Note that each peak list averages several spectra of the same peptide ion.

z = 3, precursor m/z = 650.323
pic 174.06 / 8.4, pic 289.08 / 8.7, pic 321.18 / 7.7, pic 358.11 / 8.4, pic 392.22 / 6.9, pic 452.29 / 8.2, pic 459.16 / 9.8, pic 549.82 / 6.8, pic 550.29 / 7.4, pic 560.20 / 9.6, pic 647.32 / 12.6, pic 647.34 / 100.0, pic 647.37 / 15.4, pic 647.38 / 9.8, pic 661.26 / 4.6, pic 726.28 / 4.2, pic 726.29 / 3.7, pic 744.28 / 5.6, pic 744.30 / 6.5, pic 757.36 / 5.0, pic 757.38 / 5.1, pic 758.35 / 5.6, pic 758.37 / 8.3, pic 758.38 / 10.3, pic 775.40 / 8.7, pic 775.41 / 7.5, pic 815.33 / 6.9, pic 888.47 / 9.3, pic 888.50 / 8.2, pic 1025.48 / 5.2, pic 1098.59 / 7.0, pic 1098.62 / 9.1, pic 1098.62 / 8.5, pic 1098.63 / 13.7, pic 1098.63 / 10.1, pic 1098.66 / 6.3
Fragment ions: b1 at 174.06, b2 at 289.08, y3 at 321.18, b3-H2O at 358.11, y4 at 392.22, int. PLLQ at 452.29, b4-H2O at 459.16, y11(2+) at 549.82, y6 at 550.29, b5-H2O at 560.20, y7 at 647.34, b6-H2O at 661.26, y8-H2O at 757.38, y8-NH3 at 758.37, y8 at 775.40, y9 at 888.47, y11 at 1098.62
Best hit: (+42.01)-MDSTTTTAPLLQPSAASSK
Reliability: confident, 99%
PTMs: acetylation on the N-terminus
Calculated mass: 1947.9459 Da
Cleavages seen: 9 of 18

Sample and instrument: The sample was obtained from Zea mays. The technique used to fragment the peptides was CID.